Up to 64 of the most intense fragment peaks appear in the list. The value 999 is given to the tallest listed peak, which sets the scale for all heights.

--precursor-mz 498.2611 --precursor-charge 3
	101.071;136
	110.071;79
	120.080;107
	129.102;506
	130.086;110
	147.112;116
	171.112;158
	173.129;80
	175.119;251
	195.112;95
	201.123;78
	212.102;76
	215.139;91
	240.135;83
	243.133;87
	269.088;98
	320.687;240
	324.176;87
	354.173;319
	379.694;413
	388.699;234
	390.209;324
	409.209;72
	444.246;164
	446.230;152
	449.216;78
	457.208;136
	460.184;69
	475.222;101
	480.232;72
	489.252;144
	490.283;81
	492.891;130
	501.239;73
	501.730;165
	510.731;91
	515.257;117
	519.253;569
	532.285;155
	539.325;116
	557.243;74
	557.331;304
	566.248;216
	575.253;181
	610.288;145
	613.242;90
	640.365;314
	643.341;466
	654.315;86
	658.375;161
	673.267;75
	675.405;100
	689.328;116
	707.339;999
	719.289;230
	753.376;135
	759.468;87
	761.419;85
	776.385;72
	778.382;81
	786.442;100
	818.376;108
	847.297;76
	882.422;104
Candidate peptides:
1) KLDSLTQPSQM[Oxidation]TK - 99%
Modified residues: oxidation on M11 | Molecular formula: C62H109N17O23S | Monoisotopic mass: 1491.7603 Da | Precursor mass error: +0.8 ppm | Share of listed intensity explained: 42% | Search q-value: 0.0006 | Measured neutral mass: 1491.761 Da | Stretches of unproven order: K1-S4, S9-T12
Peak assignments: 707.34 -> y6 | 129.10 -> y1-H2O | 643.34 -> y6-CH4SO | 354.17 -> y6++ | 640.37 -> b6-H2O | 557.33 -> b5 | 320.69 -> b6-H2O++ | 444.25 -> b4 | 658.38 -> b6 | 610.29 -> y5 | 101.07 -> Imm-Q | 539.33 -> b5-H2O | 147.11 -> y1 | 689.33 -> y6-H2O | 130.09 -> y1-NH3 | 818.38 -> y7-NH3 | 786.44 -> b7 | 460.18 -> PSQM[Oxidation] internal

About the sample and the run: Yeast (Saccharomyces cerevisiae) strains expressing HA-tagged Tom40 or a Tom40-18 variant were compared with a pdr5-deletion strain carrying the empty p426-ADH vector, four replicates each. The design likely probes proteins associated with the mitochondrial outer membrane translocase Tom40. Recorded for this sample: organism: Saccharomyces cerevisiae. The peptides come from proteins digested with trypsin. Fragment ions were generated by HCD.